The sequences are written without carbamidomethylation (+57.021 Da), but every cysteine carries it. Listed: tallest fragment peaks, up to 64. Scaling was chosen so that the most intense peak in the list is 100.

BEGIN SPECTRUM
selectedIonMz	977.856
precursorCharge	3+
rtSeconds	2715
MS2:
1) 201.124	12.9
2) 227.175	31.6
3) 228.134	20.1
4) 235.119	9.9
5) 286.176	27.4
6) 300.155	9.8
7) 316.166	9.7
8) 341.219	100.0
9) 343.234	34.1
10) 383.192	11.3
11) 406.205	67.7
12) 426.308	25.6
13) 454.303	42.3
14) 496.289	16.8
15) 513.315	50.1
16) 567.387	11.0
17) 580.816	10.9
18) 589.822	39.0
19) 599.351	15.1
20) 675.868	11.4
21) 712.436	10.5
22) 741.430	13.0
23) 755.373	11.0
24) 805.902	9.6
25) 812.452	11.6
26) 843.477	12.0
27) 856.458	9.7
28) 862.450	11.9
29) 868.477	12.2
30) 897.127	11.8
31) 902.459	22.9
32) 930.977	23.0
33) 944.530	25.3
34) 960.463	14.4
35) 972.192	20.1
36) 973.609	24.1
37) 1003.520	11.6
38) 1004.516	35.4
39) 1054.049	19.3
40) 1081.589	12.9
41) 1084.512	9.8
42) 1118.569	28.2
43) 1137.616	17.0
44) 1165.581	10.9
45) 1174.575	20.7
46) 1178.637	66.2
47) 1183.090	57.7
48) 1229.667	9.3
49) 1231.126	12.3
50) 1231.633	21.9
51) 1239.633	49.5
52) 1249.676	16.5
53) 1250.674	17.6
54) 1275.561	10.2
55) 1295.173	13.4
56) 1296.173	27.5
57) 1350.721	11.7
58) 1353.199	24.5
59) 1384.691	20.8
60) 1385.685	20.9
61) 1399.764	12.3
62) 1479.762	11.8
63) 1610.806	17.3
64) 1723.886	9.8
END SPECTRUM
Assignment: LINLLEEVFHLMETAPHTMIQQPVK (confident, 99%)
Modifications: none
Theoretical neutral mass: 2930.5398 Da
Explained intensity: 64%
Cleavages seen: 21 of 24
Peaks accounted for:
m/z 341.219: b3+
m/z 1178.637: y10+
m/z 1183.090: y20++
m/z 1239.633: y21++
m/z 454.303: b4+
m/z 589.822: y10++
m/z 1004.516: y17++
m/z 343.234: y3+
m/z 227.175: b2+
m/z 1118.569: y19++
m/z 1296.173: y22++
m/z 426.308: a4+
m/z 944.530: y8+
m/z 1353.199: y23++
m/z 930.977: y16++
m/z 1174.575: y20-NH3++
m/z 228.134: IN internal
m/z 1054.049: y18++
m/z 1250.674: y11+ iso1
m/z 1610.806: y14+
m/z 1249.676: y11+
m/z 599.351: y5+
m/z 1295.173: b22++
m/z 1081.589: y9+
m/z 1231.126: b21++
m/z 843.477: y7+
m/z 862.450: y15++
m/z 1479.762: y13+
m/z 1350.721: y12+
m/z 675.868: y12++
m/z 567.387: b5+
m/z 580.816: y10-H2O++
m/z 712.436: y6+
m/z 235.119: PH internal
m/z 1723.886: y15+
m/z 805.902: y14++
Probably co-isolated: TVGMVAGDEETYEVFADLFDPVIQER, charge 3, m/z 977.46; its peaks: b2+ 201.124, y6+ 741.430, y7+ 856.458, y8+ 1003.520, y10+ 1231.633

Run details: Derived from Homo sapiens. Sample details: strain: HEK293T; material: cells; treatment: MAGED2 R446C bait; genotype: MAGED2 R446C. Proteolysis was carried out with trypsin. How were the ions fragmented? By HCD.